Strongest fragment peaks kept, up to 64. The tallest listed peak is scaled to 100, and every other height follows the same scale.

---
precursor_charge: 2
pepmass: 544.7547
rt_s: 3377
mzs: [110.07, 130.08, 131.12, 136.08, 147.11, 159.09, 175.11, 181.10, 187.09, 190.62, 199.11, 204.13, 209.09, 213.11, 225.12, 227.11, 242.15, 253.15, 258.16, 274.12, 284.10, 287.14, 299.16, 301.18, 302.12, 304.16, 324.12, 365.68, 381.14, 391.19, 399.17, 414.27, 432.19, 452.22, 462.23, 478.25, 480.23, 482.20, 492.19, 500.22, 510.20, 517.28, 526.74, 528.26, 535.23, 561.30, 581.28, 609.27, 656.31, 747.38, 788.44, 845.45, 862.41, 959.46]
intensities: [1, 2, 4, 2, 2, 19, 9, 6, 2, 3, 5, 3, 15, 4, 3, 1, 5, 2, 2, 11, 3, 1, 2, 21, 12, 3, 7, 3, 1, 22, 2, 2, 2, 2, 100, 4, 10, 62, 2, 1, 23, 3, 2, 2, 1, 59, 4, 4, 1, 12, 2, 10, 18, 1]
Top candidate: EPDWVASER
Conf.: firm
Calculated mass: 1087.4934 Da
Error: +1.3 ppm
Matched intensity: 65%
Bonds covered: 7 of 8
Stretches of unproven order: E8-R9
Fragment assignments:
159.09,W immonium
199.11,a2
209.09,b2-H2O
274.12,int. DW-CO
287.14,y2-NH3
302.12,int. DW
304.16,y2
324.12,b3-H2O
365.68,y6-NH3 2+
391.19,y3
462.23,y4
480.23,y8 2+
510.20,b4-H2O
561.30,y5
609.27,b5-H2O
656.31,int. PDWVAS
747.38,y6
862.41,y7
959.46,y8

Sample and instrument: Sample source (organism): Heligmosomoides polygyrus bakeri. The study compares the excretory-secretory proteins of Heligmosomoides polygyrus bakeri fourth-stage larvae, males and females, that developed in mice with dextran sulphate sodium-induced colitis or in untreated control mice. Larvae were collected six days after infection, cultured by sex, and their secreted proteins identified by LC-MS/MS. Conditions of this sample: material: excretory-secretory products; time: L4 stage (6 days post infection). Protease used: trypsin. Acquired on LTQ Orbitrap Elite.